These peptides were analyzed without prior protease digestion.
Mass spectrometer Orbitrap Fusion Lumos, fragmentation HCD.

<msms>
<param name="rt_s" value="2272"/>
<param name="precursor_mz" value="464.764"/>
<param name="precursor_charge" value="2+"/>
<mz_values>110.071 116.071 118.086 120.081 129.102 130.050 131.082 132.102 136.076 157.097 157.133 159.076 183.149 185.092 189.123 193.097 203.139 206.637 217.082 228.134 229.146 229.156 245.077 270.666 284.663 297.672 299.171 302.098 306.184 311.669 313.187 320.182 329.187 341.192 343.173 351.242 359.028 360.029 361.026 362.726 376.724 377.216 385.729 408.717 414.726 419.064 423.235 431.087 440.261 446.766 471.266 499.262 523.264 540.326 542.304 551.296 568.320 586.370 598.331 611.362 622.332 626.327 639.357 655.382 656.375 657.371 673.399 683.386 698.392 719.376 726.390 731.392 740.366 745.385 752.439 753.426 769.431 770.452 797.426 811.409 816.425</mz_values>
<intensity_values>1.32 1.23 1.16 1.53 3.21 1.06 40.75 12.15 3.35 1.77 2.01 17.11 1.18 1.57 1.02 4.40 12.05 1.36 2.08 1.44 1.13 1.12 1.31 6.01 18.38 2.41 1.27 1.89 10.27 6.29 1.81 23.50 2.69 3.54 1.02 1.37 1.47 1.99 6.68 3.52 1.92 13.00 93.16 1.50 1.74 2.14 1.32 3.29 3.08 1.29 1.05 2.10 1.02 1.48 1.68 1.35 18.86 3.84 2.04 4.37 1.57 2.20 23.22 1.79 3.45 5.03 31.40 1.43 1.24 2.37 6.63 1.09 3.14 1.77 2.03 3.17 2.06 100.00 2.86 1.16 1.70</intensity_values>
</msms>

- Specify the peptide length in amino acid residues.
  9 residues in total.

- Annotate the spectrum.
  132.102 → y1
203.139 → y2
586.370 → y5
673.399 → y6
770.452 → y7
385.729 → y7++
159.076 → b2
499.262 → b5
598.331 → b6
726.390 → b7
797.426 → b8
313.187 → y3-H2O
656.375 → y6-NH3
752.439 → y7-H2O
753.426 → y7-NH3
376.724 → y7-H2O++
377.216 → y7-NH3++
131.082 → a2
228.134 → a3
471.266 → a5
698.392 → a7
769.431 → a8
157.097 → internal-PS-CO
185.092 → internal-PS
299.171 → internal-VQA
341.192 → internal-PSR
440.261 → internal-PSRV
568.320 → internal-PSRVQ
639.357 → internal-PSRVQA

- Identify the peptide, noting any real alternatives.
    SAPSRVQAL, almost certain, 99%

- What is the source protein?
  DENN domain-containing protein 4B (DENND4B, O75064), residues 785 to 793.

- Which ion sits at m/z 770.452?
  The ion y7 gives the peak at m/z 770.452; it corresponds to the last 7 residues (PSRVQAL), charge 1+.

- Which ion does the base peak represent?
  That peak, m/z 770.452, is y7: the last 7 residues (PSRVQAL), charge 1+.